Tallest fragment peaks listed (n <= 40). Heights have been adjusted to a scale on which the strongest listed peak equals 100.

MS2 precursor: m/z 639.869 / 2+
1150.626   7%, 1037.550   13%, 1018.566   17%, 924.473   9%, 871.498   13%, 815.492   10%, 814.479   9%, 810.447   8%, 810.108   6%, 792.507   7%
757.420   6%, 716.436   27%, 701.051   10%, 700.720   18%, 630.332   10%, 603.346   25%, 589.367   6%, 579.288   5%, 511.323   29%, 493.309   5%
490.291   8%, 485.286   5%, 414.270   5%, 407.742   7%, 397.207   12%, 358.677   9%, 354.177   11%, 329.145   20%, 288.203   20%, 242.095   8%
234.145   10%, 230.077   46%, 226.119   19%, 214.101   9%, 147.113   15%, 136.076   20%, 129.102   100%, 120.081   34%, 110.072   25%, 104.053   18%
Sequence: KLLDIEGLYSK (highly likely)
Molecular formula: C59H99N13O18
Bond coverage: 6 of 10
Organism: Mus musculus
Observed mass: 1277.723 Da
Residues whose order the peaks leave open: D4-L8
Marked peaks:
129.102 y1-H2O
136.076 Imm-Y
147.113 y1
234.145 y2
397.207 y3
924.473 y8
1037.550 y9
1150.626 y10

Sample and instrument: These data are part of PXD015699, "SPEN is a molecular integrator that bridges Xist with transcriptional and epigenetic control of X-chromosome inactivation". The sample material stems from Mus musculus. The sample: material: nuclear extract; extract: GFP-trap immunoprecipitate. The digestion used trypsin. Mass spectrometer: Q Exactive HF-X. Fragmentation method: HCD.